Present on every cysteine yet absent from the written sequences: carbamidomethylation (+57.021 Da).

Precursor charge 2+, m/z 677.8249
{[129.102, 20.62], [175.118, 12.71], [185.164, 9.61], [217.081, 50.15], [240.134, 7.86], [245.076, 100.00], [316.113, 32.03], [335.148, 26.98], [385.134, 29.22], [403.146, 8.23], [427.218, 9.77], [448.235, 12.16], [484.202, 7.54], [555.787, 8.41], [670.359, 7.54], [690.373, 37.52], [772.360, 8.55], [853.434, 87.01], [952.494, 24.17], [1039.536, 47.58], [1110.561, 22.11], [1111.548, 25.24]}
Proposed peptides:
1) DEASVYK[+114.0429]ICR: 0.99
Calculated mass: 1353.6347 Da; Mass error: +0.4 ppm; Bonds covered: 8 of 9; Protein match: Protein O-GlcNAcase (Oga, Q9EQQ9); Species: Mus musculus; Order not fixed by the main ion series: D1-E2
Matched peaks: 175.118 (y1), 335.148 (y2), 448.235 (y3), 690.373 (y4), 853.434 (y5), 427.218 (y5^2+), 952.494 (y6), 1039.536 (y7), 1110.561 (y8), 555.787 (y8^2+), 245.076 (b2), 316.113 (b3), 403.146 (b4), 385.134 (b4-H2O), 484.202 (b5-H2O), 217.081 (a2)

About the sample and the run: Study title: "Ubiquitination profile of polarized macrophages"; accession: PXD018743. Sample origin: Mus musculus. Recorded for this sample: material: macrophages; treatment: vehicle (PBS); extract: K-ε-GG ubiquitin remnant peptide enrichment. The peptides come from proteins digested with trypsin. The instrument in this experiment was Q Exactive; ions were fragmented by HCD.